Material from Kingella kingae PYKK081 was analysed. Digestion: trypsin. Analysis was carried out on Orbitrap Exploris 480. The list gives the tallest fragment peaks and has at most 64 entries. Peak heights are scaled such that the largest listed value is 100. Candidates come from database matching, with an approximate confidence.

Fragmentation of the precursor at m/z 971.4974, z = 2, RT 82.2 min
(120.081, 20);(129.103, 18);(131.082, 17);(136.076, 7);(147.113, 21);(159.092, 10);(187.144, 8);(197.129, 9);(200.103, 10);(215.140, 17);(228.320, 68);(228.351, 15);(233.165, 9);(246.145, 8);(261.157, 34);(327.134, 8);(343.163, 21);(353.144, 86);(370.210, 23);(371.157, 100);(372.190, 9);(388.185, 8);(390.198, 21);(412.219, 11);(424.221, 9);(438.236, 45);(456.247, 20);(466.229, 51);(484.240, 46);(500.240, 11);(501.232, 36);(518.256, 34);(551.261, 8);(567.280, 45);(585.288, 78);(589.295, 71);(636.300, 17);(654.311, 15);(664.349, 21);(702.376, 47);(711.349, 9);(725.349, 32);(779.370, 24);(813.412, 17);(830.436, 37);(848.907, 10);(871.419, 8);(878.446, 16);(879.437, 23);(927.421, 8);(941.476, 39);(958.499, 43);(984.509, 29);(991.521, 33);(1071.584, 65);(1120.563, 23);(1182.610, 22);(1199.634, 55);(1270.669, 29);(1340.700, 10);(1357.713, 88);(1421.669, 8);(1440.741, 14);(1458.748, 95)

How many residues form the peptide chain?
Its length is 18 residues.

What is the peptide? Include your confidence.
(-17.03)-QTGTITSAQLQQLAQENK (prob. 99%)

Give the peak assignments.
y1 147.113; y2 261.157; y3 390.198; y4 518.256; y5 589.295; y6 702.376; y7 830.436; y8 958.499; y9 1071.584; y10 1199.634; y11 1270.669; y12 1357.713; y13 1458.748; b4 371.157; b5 484.240; b6 585.288; b9 871.419; b10 984.509; y1-H2O 129.103; y3-H2O 372.190; y4-H2O 500.240; y4-NH3 501.232; y7-NH3 813.412; y8-NH3 941.476; y10-NH3 1182.610; y12-NH3 1340.700; y13-H2O 1440.741; b4-H2O 353.144; b5-H2O 466.229; b6-H2O 567.280; b7-H2O 654.311; b8-H2O 725.349; a4 343.163; a5 456.247; int. TI-CO 187.144; int. TI-H2O 197.129; int. AQ 200.103; int. TI 215.140; int. QLQ 370.210; int. TSAQ 388.185

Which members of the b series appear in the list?
b4, b5, b6, b9 and b10.